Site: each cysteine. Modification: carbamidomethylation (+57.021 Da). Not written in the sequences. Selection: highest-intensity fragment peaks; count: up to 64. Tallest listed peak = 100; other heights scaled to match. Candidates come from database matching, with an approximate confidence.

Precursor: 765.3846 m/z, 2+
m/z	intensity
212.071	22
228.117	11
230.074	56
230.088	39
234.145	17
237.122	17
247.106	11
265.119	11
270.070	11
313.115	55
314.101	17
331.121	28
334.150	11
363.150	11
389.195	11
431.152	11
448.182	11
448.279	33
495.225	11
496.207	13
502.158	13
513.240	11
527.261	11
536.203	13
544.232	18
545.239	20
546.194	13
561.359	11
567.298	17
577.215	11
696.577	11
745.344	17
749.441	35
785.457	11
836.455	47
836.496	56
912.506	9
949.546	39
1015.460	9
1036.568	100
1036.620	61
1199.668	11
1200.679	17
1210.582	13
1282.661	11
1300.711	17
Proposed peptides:
1. DNTYSLSSTLTLSK	99%
Mods: none
Monoisotopic mass: 1528.7621 Da
Precursor error: -4.8 ppm
Bonds covered: 8 of 13
Source protein: IGKC isoform 1 (CK820_G0051444, A0A6D2XAM7)
Organism: Pan troglodytes
Precursor neutral mass: 1528.755 Da
Order not fixed by the main ion series: D1-N2, L6-S7, S8-T9, T11-L12, S13-K14
What each peak is:
- b2+, 230.074
- y2+, 234.145
- int. TY-CO, 237.122
- int. TY-H2O, 247.106
- int. TY, 265.119
- b3-H2O+, 313.115
- b3-NH3+, 314.101
- b3+, 331.121
- y4+, 448.279
- y5+, 561.359
- y7+, 749.441
- y9+, 949.546
- y10+, 1036.568
- y11+, 1199.668
- y12+, 1300.711

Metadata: Organisms in this study: Pan troglodytes and Pongo pygmaeus. The sample: material: seminal plasma. Cleavage enzyme: trypsin. Data acquired on Orbitrap Fusion.